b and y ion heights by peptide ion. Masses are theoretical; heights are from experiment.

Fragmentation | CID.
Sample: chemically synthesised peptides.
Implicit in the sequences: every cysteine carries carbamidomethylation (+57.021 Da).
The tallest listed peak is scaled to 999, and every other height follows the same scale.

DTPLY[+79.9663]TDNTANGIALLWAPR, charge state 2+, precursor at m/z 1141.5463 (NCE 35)
[343.209,220] (y3)
[529.288,529] (y4)
[555.825,40] (y10++)
[642.372,569] (y5)
[670.248,200] (b5)
[755.456,340] (y6)
[756.402,110] (y14++)
[771.296,40] (b6)
[806.926,20] (y15++)
[826.493,799] (y7)
[886.323,60] (b7)
[928.441,30] (y16++)
[939.577,140] (y8)
[996.599,260] (y9)
[1000.366,90] (b8)
[1033.509,999] (y18++)
[1084.033,260] (y19++)
[1101.414,220] (b9)
[1110.642,519] (y10)
[1172.451,100] (b10)
[1181.679,220] (y11)
[1282.727,100] (y12)
[1286.494,80] (b11)
[1343.515,20] (b12)
[1396.770,150] (y13)
[1456.599,220] (b13)
[1511.797,60] (y14)
[1527.636,80] (b14)
[1612.844,160] (y15)
[1640.720,280] (b15)
[1753.804,270] (b16)
[1855.874,10] (y16)
[1939.884,330] (b17)

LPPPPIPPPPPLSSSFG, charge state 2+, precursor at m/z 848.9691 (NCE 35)
[405.250,40] (b4)
[484.204,20] (y5)
[502.302,40] (b5)
[615.386,999] (b6)
[694.341,30] (y7)
[712.439,40] (b7)
[791.393,20] (y8)
[809.492,30] (b8)
[888.446,20] (y9)
[906.545,10] (b9)
[985.499,40] (y10)
[1082.552,969] (y11)
[1213.734,70] (b12)
[1300.766,30] (b13)
[1387.798,30] (b14)
[1474.830,20] (b15)

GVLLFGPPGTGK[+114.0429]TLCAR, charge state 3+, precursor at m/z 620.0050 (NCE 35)
[270.181,140] (b3)
[383.265,130] (b4)
[406.187,20] (y3)
[431.732,20] (y6++)
[460.243,20] (y7++)
[510.766,10] (y8++)
[519.271,40] (y4)
[530.334,260] (b5)
[539.277,10] (y9++)
[587.355,190] (b6)
[636.330,410] (y11++)
[664.841,719] (y12++)
[726.914,10] (b14++)
[738.375,999] (y13++)
[794.917,210] (y14++)
[851.459,140] (y15++)

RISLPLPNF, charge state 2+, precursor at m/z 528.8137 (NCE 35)
[166.086,10] (y1)
[280.129,10] (y2)
[377.182,809] (y3)
[389.253,50] (b7++)
[446.274,40] (b8++)
[470.309,170] (b4)
[587.319,150] (y5)
[680.445,999] (b6)
[891.541,60] (b8)

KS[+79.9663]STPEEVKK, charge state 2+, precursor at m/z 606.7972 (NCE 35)
[275.208,999] (y2)
[296.101,90] (b2)
[374.276,220] (y3)
[383.133,30] (b3)
[420.163,40] (b7++)
[459.251,180] (y8++)
[469.697,120] (b8++)
[484.180,360] (b4)
[503.319,779] (y4)
[533.744,330] (b9++)
[542.750,909] (y9++)
[581.233,300] (b5)
[632.361,70] (y5)
[710.276,140] (b6)
[729.414,509] (y6)
[830.462,180] (y7)
[839.318,210] (b7)
[917.494,290] (y8)
[938.387,220] (b8)
[1066.482,370] (b9)
[1084.492,210] (y9)

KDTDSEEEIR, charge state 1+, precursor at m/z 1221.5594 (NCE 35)
[417.246,30] (y3)
[546.288,80] (y4)
[676.278,20] (b6)
[762.363,619] (y6)
[877.390,20] (y7)
[934.364,40] (b8)
[978.437,999] (y8)
[1047.448,110] (b9)
[1093.464,140] (y9)

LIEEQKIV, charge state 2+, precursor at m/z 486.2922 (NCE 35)
[227.175,300] (b2)
[231.170,50] (y2)
[244.166,20] (y4++)
[356.218,70] (b3)
[359.265,60] (y3)
[371.211,160] (b6++)
[373.208,90] (y6++)
[427.753,999] (b7++)
[429.750,120] (y7++)
[613.319,70] (b5)
[616.366,110] (y5)
[741.414,320] (b6)
[745.409,719] (y6)
[854.498,490] (b7)
[858.493,30] (y7)

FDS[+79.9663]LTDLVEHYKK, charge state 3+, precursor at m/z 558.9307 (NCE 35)
[263.103,340] (b2)
[275.208,30] (y2)
[288.169,80] (y4++)
[352.690,20] (y5++)
[402.224,110] (y6++)
[430.101,280] (b3)
[438.271,110] (y3)
[458.766,390] (y7++)
[516.280,170] (y8++)
[543.185,270] (b4)
[566.803,340] (y9++)
[575.330,90] (y4)
[619.260,60] (b10++)
[623.346,490] (y10++)
[644.233,40] (b5)
[700.792,30] (b11++)
[704.373,160] (y5)
[706.845,999] (y11++)
[759.260,160] (b6)
[764.840,410] (b12++)
[803.441,70] (y6)
[872.344,60] (b7)
[916.525,50] (y7)
[971.412,20] (b8)
[1031.552,10] (y8)
[1100.455,20] (b9)
[1400.577,20] (b11)